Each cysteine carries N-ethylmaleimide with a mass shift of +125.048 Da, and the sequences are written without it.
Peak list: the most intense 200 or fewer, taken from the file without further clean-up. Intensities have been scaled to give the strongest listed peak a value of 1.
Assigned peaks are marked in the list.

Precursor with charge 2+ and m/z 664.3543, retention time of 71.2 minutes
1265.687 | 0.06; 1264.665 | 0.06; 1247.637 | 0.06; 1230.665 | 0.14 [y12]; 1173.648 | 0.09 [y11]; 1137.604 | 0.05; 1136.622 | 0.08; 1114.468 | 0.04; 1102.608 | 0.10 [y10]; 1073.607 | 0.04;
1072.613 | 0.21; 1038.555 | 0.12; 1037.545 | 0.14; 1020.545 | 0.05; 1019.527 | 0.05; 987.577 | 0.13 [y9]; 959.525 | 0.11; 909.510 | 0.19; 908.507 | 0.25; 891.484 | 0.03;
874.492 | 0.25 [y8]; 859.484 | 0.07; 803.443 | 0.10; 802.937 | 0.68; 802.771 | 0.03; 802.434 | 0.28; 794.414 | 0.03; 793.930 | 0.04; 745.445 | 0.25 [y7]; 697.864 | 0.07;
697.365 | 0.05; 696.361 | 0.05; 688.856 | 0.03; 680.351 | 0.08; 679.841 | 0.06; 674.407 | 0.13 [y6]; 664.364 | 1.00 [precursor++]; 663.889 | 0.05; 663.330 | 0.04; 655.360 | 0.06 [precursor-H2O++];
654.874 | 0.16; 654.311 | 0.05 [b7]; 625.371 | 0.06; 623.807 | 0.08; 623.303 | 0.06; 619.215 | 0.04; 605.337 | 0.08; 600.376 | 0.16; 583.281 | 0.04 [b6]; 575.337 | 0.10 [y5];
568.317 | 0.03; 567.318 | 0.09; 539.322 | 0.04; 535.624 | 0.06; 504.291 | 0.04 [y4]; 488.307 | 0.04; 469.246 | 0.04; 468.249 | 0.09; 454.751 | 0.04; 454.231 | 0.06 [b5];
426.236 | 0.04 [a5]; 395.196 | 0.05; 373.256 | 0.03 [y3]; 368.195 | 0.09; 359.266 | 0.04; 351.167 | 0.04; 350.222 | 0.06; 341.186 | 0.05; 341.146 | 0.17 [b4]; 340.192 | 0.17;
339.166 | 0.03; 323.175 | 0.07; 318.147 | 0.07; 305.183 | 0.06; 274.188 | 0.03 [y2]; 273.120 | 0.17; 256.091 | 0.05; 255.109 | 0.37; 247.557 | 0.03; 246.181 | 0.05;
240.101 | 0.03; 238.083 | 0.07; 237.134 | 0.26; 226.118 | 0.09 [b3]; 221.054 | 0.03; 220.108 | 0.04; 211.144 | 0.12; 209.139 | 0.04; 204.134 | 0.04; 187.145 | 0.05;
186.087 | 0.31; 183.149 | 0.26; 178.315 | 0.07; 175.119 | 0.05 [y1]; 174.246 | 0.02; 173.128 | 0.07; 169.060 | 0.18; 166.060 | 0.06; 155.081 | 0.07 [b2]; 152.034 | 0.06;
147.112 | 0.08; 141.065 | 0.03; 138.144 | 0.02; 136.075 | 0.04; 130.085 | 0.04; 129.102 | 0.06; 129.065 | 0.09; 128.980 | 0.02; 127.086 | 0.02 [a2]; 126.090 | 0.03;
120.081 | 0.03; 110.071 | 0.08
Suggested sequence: PGADLEAVAMVVR
How sure: 99%
Competing matches: n/a
Modified residues: none; Calculated mass: 1326.6966 Da; Explained intensity: 27%; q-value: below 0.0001; Observed mass: 1326.694 Da; Residues the ladder does not order: none

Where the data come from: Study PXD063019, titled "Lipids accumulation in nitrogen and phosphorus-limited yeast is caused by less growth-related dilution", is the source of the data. Organisms in this study: Yarrowia lipolytica and Rhodotorula toruloides. Sample details: strain: IFO0880; material: cells; method: label-free data-dependent acquisition, Orbitrap Fusion Lumos. Digest: trypsin. The experiment used HCD for fragmentation.